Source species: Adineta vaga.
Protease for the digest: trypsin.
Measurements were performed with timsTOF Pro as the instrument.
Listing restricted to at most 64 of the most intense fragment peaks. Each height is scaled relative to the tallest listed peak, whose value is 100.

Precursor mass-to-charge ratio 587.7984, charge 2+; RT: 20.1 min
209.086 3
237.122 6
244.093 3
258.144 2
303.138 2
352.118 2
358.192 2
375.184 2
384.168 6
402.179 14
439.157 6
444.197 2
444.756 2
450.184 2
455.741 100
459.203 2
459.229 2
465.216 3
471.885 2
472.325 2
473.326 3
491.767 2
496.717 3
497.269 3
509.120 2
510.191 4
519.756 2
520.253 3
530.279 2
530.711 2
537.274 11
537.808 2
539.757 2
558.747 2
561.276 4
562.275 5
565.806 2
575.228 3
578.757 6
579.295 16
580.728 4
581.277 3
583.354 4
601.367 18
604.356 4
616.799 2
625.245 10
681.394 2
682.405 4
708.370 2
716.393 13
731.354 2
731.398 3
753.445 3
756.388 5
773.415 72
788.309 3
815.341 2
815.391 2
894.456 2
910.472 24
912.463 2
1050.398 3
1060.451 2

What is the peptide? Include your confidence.
* TYHGDEALLR, probability 99%

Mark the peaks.
472.33 = y4; 601.37 = y5; 716.39 = y6; 773.42 = y7; 910.47 = y8; 455.74 = y8(2+); 537.27 = y9(2+); 402.18 = b3; 459.20 = b4; 444.20 = b8(2+); 583.35 = y5-18; 756.39 = y7-17; 384.17 = b3-18; 237.12 = a2; 439.16 = internal-HGDE

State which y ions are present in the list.
y4, y5, y6, y7, y8 and y9.

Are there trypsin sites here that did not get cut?
Missed cleavages: none.

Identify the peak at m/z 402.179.
mz=402.179; ion=b3; description=the first 3 residues (TYH), charge 1+

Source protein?
Cytosine deaminase (EDS130_LOCUS438, A0A814P8A0, Adineta ricciae), residues 147 to 156; the same sequence is also encoded elsewhere (other genes: 1).